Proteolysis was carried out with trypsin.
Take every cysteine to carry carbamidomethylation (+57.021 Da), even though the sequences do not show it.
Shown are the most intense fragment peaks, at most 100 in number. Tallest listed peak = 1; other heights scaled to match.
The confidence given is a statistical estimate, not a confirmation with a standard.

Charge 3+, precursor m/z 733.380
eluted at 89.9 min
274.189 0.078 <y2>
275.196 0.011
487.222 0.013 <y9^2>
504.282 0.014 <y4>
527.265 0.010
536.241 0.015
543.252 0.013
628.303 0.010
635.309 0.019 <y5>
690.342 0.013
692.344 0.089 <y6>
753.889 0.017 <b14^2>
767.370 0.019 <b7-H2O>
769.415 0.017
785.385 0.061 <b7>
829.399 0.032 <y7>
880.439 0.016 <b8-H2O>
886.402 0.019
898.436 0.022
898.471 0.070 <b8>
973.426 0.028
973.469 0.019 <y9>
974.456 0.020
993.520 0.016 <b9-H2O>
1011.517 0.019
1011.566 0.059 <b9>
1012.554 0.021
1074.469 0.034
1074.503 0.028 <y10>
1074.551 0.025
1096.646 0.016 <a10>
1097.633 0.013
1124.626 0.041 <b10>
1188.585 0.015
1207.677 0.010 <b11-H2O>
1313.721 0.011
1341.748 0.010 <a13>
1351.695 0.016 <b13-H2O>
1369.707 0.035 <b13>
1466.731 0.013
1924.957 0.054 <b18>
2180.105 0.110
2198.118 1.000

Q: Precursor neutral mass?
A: In daltons, 2197.118, from (m/z − 1.00728) × 3.

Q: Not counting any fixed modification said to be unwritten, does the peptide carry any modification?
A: The answer is no.

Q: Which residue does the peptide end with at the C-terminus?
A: Residue: arginine (R).

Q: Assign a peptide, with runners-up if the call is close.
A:
1. ELGDRVDIILTSGHGMTEVR | 99%

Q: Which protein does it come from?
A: Phosphodiesterase-nucleotide pyrophosphatase (D915_001731, A0A4E0S3H1), residues 287 to 306.